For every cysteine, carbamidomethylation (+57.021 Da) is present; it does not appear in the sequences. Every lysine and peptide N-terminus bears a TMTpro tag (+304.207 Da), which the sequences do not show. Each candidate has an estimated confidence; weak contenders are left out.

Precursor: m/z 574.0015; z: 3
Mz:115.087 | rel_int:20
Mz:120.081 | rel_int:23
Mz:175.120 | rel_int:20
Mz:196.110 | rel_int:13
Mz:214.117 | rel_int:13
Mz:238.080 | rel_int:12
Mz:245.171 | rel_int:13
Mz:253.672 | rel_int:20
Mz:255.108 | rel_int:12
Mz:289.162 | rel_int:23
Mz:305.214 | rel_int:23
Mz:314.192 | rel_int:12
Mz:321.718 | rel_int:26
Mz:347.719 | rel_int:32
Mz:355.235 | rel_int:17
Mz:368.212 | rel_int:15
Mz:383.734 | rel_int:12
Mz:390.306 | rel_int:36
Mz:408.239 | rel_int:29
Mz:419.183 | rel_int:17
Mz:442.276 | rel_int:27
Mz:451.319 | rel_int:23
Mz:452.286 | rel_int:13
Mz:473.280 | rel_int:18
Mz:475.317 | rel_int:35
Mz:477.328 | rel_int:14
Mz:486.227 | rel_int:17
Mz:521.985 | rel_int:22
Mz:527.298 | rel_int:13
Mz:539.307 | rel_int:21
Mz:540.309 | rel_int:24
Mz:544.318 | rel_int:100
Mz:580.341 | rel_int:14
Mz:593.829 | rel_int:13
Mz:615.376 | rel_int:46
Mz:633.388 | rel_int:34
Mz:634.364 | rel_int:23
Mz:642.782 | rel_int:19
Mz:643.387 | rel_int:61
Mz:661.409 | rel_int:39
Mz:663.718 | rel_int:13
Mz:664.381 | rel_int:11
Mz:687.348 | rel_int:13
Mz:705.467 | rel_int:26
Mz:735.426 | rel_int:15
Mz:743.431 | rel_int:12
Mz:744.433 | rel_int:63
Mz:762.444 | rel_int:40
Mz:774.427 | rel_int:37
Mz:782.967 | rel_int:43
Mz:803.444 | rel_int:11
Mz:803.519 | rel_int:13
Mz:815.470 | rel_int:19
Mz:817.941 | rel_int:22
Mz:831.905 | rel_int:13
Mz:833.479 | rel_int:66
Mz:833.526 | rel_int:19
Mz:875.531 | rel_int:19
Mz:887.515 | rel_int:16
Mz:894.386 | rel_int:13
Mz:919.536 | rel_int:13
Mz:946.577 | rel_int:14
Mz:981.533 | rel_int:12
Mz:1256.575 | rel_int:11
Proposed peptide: LGWTALMVAAINR
How sure: 0.99
Formula: C72[13C]7H131N19[15N]2O19S
Theoretical neutral mass: 1718.9826 Da
Error: +0.0 ppm
Bond coverage: 10 of 12
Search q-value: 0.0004
Taxon: Homo sapiens
Residues whose order the peaks leave open: L1-G2, A10-I11
What each peak is: 544.318 y5, 833.479 b5, 744.433 b4-H2O, 643.387 y6, 762.444 b4, 661.409 b3, 774.427 y7, 390.306 a1, 475.317 b2, 289.162 y2, 305.214 cleaved tag, 175.120 y1, 815.470 b5-H2O, 473.280 y4, 355.235 internal-VAAI, 887.515 y8, 946.577 b6, 527.298 y5-NH3

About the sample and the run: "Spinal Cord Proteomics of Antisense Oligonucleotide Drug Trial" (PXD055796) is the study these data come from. Organism(s): Homo sapiens. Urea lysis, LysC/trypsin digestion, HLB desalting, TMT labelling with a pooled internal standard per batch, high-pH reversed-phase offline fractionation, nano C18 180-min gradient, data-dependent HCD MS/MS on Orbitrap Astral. Recorded for this sample: run type: fraction series; material: spinal cord tissue; extract: high-pH reversed-phase peptide fraction; fraction: 57. The sample was digested using trypsin. Instrument = Orbitrap Astral; fragmentation = HCD.